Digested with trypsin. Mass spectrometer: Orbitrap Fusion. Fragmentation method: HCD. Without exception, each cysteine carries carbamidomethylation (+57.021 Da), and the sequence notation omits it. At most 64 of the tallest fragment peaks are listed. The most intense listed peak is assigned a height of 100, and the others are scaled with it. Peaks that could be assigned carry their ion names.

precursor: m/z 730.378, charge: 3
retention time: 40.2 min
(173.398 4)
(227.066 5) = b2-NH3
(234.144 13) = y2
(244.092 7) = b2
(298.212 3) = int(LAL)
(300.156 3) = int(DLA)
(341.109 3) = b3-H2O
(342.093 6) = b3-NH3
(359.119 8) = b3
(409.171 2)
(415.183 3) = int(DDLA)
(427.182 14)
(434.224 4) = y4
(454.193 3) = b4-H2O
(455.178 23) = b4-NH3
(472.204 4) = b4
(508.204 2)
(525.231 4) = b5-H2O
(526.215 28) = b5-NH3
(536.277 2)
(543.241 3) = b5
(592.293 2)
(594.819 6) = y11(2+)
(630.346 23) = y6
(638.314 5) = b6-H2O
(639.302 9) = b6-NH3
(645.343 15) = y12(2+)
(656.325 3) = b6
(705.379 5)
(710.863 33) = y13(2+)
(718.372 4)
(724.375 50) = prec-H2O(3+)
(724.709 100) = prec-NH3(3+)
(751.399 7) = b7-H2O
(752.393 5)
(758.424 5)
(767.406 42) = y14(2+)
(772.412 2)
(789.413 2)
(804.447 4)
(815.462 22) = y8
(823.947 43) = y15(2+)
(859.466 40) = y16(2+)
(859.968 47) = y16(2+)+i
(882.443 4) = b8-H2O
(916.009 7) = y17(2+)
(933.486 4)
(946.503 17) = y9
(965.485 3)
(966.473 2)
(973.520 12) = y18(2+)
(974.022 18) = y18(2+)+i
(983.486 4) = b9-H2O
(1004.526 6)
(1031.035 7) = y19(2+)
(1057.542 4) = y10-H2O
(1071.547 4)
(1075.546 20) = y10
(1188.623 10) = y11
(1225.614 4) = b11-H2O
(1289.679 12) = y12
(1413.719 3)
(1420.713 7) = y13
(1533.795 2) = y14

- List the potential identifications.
  QDDLALLMTLEMGKPVAESK - secure, 99%

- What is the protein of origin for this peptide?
  Succinate-semialdehyde dehydrogenase [NADP(+)] GabD (gabD2, A0A0D8FTL2), residues 92 to 111.